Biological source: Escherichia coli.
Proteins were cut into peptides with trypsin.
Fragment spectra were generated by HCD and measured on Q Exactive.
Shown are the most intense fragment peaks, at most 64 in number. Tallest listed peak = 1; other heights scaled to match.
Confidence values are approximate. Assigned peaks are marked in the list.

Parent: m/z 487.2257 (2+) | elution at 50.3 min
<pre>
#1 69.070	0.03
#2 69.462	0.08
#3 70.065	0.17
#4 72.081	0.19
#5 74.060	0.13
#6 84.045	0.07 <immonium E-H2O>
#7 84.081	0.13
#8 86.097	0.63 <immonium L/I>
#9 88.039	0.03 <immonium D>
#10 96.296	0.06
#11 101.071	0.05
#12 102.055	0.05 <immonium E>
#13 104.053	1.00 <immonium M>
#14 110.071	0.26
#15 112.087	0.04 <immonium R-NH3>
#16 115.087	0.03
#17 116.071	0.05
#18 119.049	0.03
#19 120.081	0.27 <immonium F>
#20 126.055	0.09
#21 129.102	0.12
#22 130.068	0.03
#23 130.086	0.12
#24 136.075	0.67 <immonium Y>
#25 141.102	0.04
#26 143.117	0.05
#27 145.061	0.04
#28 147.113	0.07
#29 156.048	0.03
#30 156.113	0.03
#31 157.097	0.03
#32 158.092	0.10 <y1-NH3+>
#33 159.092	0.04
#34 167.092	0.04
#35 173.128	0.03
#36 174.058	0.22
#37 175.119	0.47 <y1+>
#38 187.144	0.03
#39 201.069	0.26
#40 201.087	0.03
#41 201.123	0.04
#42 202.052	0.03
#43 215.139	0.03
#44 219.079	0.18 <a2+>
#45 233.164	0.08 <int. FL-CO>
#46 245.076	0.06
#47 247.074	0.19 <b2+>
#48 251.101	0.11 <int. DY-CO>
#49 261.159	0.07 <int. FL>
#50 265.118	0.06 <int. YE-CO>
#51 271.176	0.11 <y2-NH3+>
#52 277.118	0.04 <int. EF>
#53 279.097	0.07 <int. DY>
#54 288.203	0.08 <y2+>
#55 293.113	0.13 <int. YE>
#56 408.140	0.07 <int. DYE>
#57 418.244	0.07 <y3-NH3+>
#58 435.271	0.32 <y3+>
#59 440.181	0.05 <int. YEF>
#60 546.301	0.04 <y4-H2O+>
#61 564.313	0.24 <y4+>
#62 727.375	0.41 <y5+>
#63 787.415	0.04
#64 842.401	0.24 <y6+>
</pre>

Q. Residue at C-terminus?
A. Arginine (R)

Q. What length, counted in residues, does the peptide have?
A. 7 residues long.

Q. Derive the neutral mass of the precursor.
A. Subtract 1.00728 from the m/z and multiply the result by 2: 972.437 Da.

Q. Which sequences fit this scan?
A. {"MDYEFLR": 0.99}